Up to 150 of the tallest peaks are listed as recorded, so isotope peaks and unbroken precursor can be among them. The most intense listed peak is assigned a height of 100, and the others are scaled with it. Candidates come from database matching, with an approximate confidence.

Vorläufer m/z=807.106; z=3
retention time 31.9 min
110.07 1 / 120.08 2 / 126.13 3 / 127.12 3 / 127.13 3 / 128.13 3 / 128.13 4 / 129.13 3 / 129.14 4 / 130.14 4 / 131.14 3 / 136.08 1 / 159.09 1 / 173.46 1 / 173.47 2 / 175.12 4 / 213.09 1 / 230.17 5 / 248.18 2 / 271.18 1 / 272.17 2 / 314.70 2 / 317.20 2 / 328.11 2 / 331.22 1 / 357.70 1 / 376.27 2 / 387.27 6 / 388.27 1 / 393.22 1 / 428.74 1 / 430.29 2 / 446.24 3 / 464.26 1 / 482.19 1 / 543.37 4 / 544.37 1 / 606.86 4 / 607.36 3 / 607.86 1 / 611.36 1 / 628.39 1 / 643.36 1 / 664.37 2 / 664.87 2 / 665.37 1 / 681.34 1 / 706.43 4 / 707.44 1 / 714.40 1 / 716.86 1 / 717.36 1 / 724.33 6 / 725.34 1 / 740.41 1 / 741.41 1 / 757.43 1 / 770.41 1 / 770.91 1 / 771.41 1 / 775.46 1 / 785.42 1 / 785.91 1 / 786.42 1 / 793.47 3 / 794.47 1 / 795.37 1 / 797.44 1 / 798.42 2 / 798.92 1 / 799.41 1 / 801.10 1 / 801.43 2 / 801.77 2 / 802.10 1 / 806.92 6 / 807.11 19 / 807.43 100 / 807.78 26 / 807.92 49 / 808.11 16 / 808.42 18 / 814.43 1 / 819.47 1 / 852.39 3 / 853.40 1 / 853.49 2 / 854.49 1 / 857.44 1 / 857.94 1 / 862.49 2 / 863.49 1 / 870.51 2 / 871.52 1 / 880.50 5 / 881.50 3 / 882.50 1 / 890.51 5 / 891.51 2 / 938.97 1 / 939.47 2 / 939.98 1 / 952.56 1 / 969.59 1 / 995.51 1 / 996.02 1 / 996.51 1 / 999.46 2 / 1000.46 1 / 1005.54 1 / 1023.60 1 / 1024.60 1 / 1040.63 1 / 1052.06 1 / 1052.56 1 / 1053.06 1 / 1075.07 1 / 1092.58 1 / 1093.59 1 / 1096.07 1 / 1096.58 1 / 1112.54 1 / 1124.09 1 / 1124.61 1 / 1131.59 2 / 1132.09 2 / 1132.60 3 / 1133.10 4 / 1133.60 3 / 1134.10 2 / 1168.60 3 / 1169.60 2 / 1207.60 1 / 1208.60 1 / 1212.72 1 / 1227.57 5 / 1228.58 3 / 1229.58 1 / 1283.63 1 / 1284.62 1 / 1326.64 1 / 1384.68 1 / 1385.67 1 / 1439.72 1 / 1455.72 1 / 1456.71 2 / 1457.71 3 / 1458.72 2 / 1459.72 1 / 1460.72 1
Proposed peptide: (+229.16)-SLLYSSPDDATAVLESLRPR
Assignment confidence: firm, 99%
Calculated monoisotopic mass: 2418.2957 Da
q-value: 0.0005
Taxon: Chaetomium thermophilum
Stretches of unproven order: P7-D8, A10-T11, S16-R18
Annotated peaks: 175.12 -> y1 +R, 272.17 -> y2 +P, 628.39 -> y5 +SLR, 314.70 -> y5++, 757.43 -> y6 +E, 870.51 -> y7 +L, 969.59 -> y8 +V, 1040.63 -> y9 +A, 1212.72 -> y11 +AT, 606.86 -> y11++, 664.37 -> y12++ +D, 770.41 -> y14++ +PD, 857.44 -> y16++ +SS, 938.97 -> y17++ +Y, 995.51 -> y18++ +L, 1052.06 -> y19++ +L, 317.20 -> b1 +(+229.16)-S, 430.29 -> b2 +L, 543.37 -> b3 +L, 706.43 -> b4 +Y, 793.47 -> b5 +S, 880.50 -> b6 +S, 1092.58 -> b8 +PD, 1207.60 -> b9 +D, 611.36 -> y5-NH3, 740.41 -> y6-NH3, 853.49 -> y7-NH3, 952.56 -> y8-NH3, 1023.60 -> y9-NH3, 775.46 -> b5-H2O, 862.49 -> b6-H2O, 801.10 -> parent-H2O+++, 801.43 -> parent-NH3+++, 807.11 -> parent+++, 328.11 -> internal-PDD, 136.08 -> immonium Y, 230.17 -> whole tag, 126.13 -> reporter ion, 127.12 -> reporter ion, 127.13 -> reporter ion, 128.13 -> reporter ion, 128.13 -> reporter ion, 129.13 -> reporter ion, 129.14 -> reporter ion, 130.14 -> reporter ion, 131.14 -> reporter ion, 544.37 -> b3 13C, 607.36 -> y11++ 13C, 607.86 -> y11++ 13C2, 664.87 -> y12++ 13C, 665.37 -> y12++ 13C2, 707.44 -> b4 13C, 741.41 -> y6-NH3 13C, 770.91 -> y14++ 13C, 771.41 -> y14++ 13C2, 794.47 -> b5 13C, 801.77 -> parent-NH3+++ 13C, 802.10 -> parent-NH3+++ 13C2, 854.49 -> y7-NH3 13C, 857.94 -> y16++ 13C, 863.49 -> b6-H2O 13C, 871.52 -> y7 13C, 881.50 -> b6 13C, 882.50 -> b6 13C2, 939.47 -> y17++ 13C, 939.98 -> y17++ 13C2, 996.02 -> y18++ 13C, 996.51 -> y18++ 13C2, 1024.60 -> y9-NH3 13C, 1052.56 -> y19++ 13C, 1053.06 -> y19++ 13C2, 1093.59 -> b8 13C, 1208.60 -> b9 13C

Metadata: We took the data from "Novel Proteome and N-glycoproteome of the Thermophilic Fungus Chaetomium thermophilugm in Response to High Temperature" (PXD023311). The analysed material came from Thermochaetoides thermophila. Digestion of the proteins employed trypsin. Setup: Q Exactive Plus, HCD.